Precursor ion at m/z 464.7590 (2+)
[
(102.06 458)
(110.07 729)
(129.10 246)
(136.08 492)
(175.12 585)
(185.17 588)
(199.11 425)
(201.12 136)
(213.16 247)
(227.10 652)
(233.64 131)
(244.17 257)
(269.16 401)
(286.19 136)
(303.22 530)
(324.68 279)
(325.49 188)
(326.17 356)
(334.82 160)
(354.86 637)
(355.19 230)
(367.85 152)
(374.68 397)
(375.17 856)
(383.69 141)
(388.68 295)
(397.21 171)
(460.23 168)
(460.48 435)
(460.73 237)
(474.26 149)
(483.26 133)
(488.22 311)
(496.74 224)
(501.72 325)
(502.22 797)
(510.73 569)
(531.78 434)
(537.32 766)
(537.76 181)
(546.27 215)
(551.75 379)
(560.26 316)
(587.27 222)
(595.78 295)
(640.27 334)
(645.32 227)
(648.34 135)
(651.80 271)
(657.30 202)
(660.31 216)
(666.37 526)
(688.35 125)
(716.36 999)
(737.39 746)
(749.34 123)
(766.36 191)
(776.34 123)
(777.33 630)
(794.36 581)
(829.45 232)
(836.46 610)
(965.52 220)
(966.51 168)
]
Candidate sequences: {"VLANADTPK": "90%"}
Mass error: +1.0 ppm
Bond coverage: 4 of 8
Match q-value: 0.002
Protein match: Pyruvate, phosphate dikinase (DEACI_1288, A0A8S0X7P4)
Species: Acididesulfobacillus acetoxydans
Residues whose order the peaks leave open: N4-T7, P8-K9
Peak annotations:
* 129.10 = y1-H2O+
* 185.17 = a2+
* 213.16 = b2+
* 244.17 = y2+
* 645.32 = y6+
* 716.36 = y7+
* 829.45 = y8+
Likely also present: QADREGHPEVAEAYKR [z=4] - y1+ 175.12, y2+ 303.22, y4+ 537.32, b6+ 657.30, y6+ 737.39, b7+ 794.36, y7+ 836.46

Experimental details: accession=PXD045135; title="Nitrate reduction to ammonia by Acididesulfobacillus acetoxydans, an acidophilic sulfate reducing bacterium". Material from Acididesulfobacillus acetoxydans was analysed. Sample conditions: strain: DSM 29876; material: cells; medium: anoxic basal medium with glycerol and yeast extract; time: mid-exponential phase; treatment: nitrate as electron acceptor (20 mM nitrate). Enzyme used for proteolysis: trypsin. Acquisition: HCD on Orbitrap Exploris 480.